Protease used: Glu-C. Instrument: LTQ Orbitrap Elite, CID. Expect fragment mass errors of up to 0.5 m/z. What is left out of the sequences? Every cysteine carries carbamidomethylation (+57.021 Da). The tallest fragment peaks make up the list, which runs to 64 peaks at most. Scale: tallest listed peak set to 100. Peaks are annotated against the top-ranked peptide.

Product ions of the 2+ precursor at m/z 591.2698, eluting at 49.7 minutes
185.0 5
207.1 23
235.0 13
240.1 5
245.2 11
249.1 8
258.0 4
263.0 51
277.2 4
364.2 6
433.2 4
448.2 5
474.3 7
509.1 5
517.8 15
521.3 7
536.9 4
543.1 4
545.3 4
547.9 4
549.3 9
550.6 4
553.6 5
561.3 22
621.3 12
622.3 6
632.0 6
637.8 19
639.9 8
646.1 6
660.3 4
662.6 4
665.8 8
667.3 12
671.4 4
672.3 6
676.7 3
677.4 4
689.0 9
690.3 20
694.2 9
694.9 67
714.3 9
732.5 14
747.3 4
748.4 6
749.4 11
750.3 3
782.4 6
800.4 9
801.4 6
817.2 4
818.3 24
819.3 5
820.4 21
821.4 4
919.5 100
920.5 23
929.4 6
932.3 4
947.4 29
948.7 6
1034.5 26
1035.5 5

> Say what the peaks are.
[(263.0, "y2"), (433.2, "y4"), (561.3, "y5"), (690.3, "y6"), (818.3, "y7"), (947.4, "y8"), (547.9, "y9(2+)"), (235.0, "b2"), (364.2, "b3"), (621.3, "b5"), (749.4, "b6"), (820.4, "b7"), (919.5, "b8"), (1034.5, "b9"), (517.8, "b9(2+)"), (245.2, "y2-18"), (672.3, "y6-18"), (800.4, "y7-18"), (929.4, "y8-18"), (207.1, "a2"), (622.3, "b5 isotope"), (750.3, "b6 isotope"), (819.3, "y7 isotope"), (821.4, "b7 isotope"), (920.5, "b8 isotope"), (1035.5, "b9 isotope")]

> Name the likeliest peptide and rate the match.
  SFEQEKAVDE - 99%

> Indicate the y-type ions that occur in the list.
y2, y4, y5, y6, y7, y8 and y9.

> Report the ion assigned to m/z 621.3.
The peak at m/z 621.3 comes from b5, that is, the first 5 residues (SFEQE), charge 1+.